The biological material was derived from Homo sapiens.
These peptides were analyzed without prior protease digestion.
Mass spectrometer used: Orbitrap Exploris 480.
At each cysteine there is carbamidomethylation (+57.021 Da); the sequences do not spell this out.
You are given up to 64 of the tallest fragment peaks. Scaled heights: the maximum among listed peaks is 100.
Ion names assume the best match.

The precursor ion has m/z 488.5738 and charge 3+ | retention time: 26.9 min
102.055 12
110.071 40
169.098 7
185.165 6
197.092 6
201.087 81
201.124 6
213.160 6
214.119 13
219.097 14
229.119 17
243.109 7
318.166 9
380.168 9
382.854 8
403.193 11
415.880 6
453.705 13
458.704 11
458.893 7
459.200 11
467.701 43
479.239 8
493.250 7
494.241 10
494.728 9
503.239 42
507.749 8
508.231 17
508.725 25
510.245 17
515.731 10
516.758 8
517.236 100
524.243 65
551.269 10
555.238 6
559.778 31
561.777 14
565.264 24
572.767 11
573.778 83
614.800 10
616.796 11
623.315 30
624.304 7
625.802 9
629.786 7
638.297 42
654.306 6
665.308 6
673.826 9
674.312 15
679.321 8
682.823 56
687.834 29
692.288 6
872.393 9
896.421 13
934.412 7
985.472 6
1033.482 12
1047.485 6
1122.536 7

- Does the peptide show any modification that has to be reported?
  Nope.

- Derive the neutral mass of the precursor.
  Result 1462.700 Da; calc: (m/z − 1.00728) × 3.

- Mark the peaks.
  102.055 -> imm(E) | 110.071 -> imm(H) | 185.165 -> internal-LV-CO | 197.092 -> b2-NH3 | 201.087 -> y2-H2O | 201.124 -> internal-VE-CO | 213.160 -> internal-LV | 214.119 -> b2 | 219.097 -> y2 | 229.119 -> internal-VE | 243.109 -> internal-NQ | 318.166 -> y3 | 380.168 -> internal-NQH | 479.239 -> b4 | 493.250 -> y9^2 | 508.231 -> b9-H2O^2 | 508.725 -> b9-NH3^2 | 517.236 -> b9^2 | 561.777 -> y10^2 | 565.264 -> b10-NH3^2 | 573.778 -> b10^2 | 614.800 -> b11-NH3^2 | 616.796 -> y11-H2O^2 | 623.315 -> b11^2 | 625.802 -> y11^2 | 673.826 -> y12-H2O^2 | 674.312 -> y12-NH3^2 | 679.321 -> b12-NH3^2 | 682.823 -> y12^2 | 687.834 -> b12^2 | 872.393 -> y8 | 985.472 -> y9 | 1122.536 -> y10

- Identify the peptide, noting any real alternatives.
  VNQHLCGSHLVEA, probability 99%